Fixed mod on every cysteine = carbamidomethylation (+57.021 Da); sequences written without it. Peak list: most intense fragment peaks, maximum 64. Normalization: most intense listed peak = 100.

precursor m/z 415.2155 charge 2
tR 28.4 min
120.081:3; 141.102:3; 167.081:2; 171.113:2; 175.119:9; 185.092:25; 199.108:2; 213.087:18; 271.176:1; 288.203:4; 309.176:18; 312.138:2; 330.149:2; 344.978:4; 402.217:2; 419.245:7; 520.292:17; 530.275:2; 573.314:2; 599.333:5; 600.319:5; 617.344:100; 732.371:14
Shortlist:
#1 PDPTMIR - 99%
Mods: none
Theoretical neutral mass: 828.4164 Da
Explained intensity: 94%
Backbone bonds with an ion: 6 of 6
Protein: CCN family member 2 (CCN2, P29279)
Species: Homo sapiens
Neutral mass: 828.416 Da
Identified fragments:
617.344: y5
185.092: a2
213.087: b2
309.176: y5^2
520.292: y4
732.371: y6
175.119: y1
419.245: y3
599.333: y5-H2O
600.319: y5-NH3
288.203: y2
312.138: int(PTM-H2O)
171.113: int(PT-CO)
199.108: int(PT)
402.217: y3-NH3
330.149: int(PTM)
271.176: y2-NH3

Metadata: The sample analysed here came from Homo sapiens. Fragmentation was carried out by HCD.